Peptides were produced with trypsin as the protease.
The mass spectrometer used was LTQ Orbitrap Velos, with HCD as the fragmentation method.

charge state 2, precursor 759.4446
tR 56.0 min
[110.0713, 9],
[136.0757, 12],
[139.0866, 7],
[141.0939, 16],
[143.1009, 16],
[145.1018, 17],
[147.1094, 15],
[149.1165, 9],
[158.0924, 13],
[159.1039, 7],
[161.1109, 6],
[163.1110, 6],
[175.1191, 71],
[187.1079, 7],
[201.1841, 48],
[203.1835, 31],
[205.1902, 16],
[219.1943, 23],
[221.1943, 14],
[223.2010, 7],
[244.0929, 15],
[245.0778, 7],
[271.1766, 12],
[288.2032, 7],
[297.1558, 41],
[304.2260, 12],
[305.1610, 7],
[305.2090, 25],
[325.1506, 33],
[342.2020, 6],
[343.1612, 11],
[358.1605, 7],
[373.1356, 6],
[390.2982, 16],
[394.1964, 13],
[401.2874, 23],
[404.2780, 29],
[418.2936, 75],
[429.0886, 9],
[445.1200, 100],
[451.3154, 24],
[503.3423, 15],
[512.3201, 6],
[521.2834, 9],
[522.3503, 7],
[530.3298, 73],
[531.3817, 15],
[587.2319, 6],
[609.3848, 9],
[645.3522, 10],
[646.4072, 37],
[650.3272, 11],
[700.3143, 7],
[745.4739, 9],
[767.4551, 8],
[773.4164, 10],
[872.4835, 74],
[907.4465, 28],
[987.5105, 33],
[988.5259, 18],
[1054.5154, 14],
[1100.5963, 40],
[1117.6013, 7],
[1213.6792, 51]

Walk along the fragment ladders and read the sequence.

From precursor m/z 759.4446 and charge 2+, the neutral mass comes to 1516.875 Da.

Beginning at water plus a proton (19.018), read the y ions from the C-terminus:
y1 175.1191: +156.1013 = R
y2 288.2032: +113.0841 = L/I
y3 401.2874: +113.0842 = L/I
y4 530.3298: +129.0424 = E
y5 645.3522: +115.0224 = D
y6 773.4164: +128.0642 = Q
y7 872.4835: +99.0671 = V
y8 987.5105: +115.0270 = D
y9 1100.5963: +113.0858 = L/I
End of the y ladder to MH+: 417.29 = L/I with the terminal +304.21

b series read N-terminus first; origin at a proton (1.007):
b1 418.2936: +417.2863 = L/I with the terminal +304.21
b2 531.3817: +113.0881 = L/I
b3 646.4072: +115.0255 = D
b4 745.4739: +99.0667 = V
b? 1117.6013: +372.1274 = a gap, left open
From the final b ion to the whole peptide (MH+ minus water): 382.27 = a gap, left open

Result: [+304.2054]-LIDVQDELIR, 1516.877 Da (calculated). The masses do not tell L from I, so that choice is not read from the ladders.

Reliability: firm, 99%
What each peak is:
y(1)-NH3	158.0924
y(1)	175.1191
QD internal	244.0929
DE internal	245.0778
y(2)-NH3	271.1766
y(2)	288.2032
cleaved tag	305.2090
DVQ internal	343.1612
DEL internal	358.1605
QDE internal	373.1356
a(1)	390.2982
y(3)	401.2874
b(1)	418.2936
y(4)-H2O	512.3201
y(4)	530.3298
b(2)	531.3817
y(5)	645.3522
b(3)	646.4072
b(4)	745.4739
y(6)	773.4164
y(7)	872.4835
y(8)	987.5105
y(8) 13C	988.5259
y(9)	1100.5963
b(7)	1117.6013